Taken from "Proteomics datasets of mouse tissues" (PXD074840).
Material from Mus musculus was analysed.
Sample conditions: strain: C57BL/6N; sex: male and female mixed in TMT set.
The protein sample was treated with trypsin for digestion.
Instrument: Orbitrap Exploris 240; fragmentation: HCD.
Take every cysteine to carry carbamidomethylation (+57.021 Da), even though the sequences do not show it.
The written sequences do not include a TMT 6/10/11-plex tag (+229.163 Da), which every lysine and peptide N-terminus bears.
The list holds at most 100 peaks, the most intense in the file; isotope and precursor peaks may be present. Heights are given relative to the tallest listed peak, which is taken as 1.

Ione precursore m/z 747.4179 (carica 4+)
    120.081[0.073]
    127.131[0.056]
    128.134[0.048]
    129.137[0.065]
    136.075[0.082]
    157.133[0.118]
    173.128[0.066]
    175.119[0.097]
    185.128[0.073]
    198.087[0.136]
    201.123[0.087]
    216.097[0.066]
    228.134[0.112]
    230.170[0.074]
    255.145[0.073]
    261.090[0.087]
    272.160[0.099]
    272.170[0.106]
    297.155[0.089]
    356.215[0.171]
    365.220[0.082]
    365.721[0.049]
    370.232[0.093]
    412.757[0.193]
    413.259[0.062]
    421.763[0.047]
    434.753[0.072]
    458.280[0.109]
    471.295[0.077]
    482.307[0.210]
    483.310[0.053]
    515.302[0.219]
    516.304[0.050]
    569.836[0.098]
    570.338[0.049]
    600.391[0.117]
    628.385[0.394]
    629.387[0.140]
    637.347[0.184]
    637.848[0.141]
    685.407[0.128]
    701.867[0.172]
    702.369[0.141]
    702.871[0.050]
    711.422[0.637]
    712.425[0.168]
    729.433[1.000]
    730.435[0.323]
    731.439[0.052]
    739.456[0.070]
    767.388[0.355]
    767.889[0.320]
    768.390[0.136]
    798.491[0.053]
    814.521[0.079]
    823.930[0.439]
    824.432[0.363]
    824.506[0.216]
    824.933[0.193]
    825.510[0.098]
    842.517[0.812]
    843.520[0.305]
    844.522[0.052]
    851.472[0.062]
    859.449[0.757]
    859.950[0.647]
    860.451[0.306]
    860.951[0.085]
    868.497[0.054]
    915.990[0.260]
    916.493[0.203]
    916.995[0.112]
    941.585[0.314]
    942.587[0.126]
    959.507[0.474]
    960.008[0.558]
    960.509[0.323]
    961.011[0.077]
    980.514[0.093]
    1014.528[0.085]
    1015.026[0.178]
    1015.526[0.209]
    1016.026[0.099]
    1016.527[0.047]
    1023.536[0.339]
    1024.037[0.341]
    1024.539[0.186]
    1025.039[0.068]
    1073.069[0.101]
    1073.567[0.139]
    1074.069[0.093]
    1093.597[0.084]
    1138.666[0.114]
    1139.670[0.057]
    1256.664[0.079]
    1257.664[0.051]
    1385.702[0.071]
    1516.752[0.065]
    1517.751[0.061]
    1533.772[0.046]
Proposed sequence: IDGITIVQSLAIMEYLEETRPIPR
Conf.: 99%
Other possibilities: none found
PTMs: only the fixed ones
Mass error: +0.4 ppm
Bonds covered: 18 of 23
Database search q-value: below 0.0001
From protein: Maleylacetoacetate isomerase (Gstz1, Q9WVL0)
Taxon: Mus musculus
Neutral mass: 2985.642 Da
Marked peaks: 175.119 is y1, 272.170 is y2, 482.307 is y4, 739.456 is y6, 370.232 is y6++, 868.497 is y7, 434.753 is y7++, 637.347 is y10++, 701.867 is y11++, 1533.772 is y12, 767.388 is y12++, 823.930 is y13++, 859.449 is y14++, 915.990 is y15++, 959.507 is y16++, 1023.536 is y17++, 1073.069 is y18++, 458.280 is b2, 515.302 is b3, 628.385 is b4, 729.433 is b5, 842.517 is b6, 941.585 is b7, 255.145 is y2-NH3, 851.472 is y7-NH3, 980.514 is y8-NH3, 1093.597 is y9-NH3, 1256.664 is y10-NH3, 1385.702 is y11-NH3, 1516.752 is y12-NH3, 1014.528 is y17-H2O++, 1015.026 is y17-NH3++, 711.422 is b5-H2O, 824.506 is b6-H2O, 1138.666 is b9-H2O, 600.391 is a4, 814.521 is a6, 157.133 is internal LA-CO, 173.128 is internal SL-CO, 185.128 is internal LA, 198.087 is internal QS-H2O, 201.123 is internal SL, 216.097 is internal QS, 228.134 is internal VQ, 261.090 is internal ME, 272.160 is internal GIT, 136.075 is imm Y, 230.170 is intact tag, 127.131 is reporter, 128.134 is reporter, 129.137 is reporter, 483.310 is y4 13C, 516.304 is b3 13C, 629.387 is b4 13C, 637.848 is y10++ 13C, 702.369 is y11++ 13C, 702.871 is y11++ 13C2, 712.425 is b5-H2O 13C, 730.435 is b5 13C, 731.439 is b5 13C2, 767.889 is y12++ 13C, 768.390 is y12++ 13C2, 824.432 is y13++ 13C, 824.933 is y13++ 13C2, 825.510 is b6-H2O 13C, 843.520 is b6 13C, 844.522 is b6 13C2, 859.950 is y14++ 13C, 860.451 is y14++ 13C2, 860.951 is y14++ 13C3, 916.493 is y15++ 13C, 916.995 is y15++ 13C2, 942.587 is b7 13C, 960.008 is y16++ 13C, 960.509 is y16++ 13C2, 961.011 is y16++ 13C3, 1015.526 is y17-NH3++ 13C, 1016.026 is y17-NH3++ 13C2, 1016.527 is y17-NH3++ 13C3, 1024.037 is y17++ 13C, 1024.539 is y17++ 13C2, 1025.039 is y17++ 13C3, 1073.567 is y18++ 13C, 1074.069 is y18++ 13C2, 1139.670 is b9-H2O 13C, 1257.664 is y10-NH3 13C, 1517.751 is y12-NH3 13C